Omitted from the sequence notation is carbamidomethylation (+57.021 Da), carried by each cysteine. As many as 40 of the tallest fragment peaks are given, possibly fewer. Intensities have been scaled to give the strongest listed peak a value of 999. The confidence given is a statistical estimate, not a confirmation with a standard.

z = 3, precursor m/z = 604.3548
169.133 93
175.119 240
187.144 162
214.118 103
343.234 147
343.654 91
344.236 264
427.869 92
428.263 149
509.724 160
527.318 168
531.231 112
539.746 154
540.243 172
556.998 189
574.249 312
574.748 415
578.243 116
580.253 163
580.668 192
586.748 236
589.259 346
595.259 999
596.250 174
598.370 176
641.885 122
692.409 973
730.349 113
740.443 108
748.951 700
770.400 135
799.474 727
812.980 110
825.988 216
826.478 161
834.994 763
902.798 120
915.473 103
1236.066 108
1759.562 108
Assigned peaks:
175.119,y1
214.118,b3
556.998,y14+++
598.370,y9++
641.885,y10++
692.409,y11++
740.443,y12-NH3++
748.951,y12++
799.474,y13++
825.988,y14-H2O++
826.478,y14-NH3++
834.994,y14++
Candidates: {"AAATLTSKLYSLLFRR": "90%"}
Modifications: none
Elemental formula: C83H139N23O22
Monoisotopic mass: 1810.0465 Da
Explained intensity: 45%
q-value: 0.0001
Protein's organism: Homo sapiens

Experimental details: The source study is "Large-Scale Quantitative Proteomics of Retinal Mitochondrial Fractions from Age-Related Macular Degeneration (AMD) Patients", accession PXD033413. The origin of the sample is Homo sapiens. Conditions of this sample: material: retinal pigment epithelium, organelle-enriched fraction; clinical group: no AMD (Minnesota Grading System stage 1). Protease: trypsin. Data were collected on Orbitrap Fusion Lumos.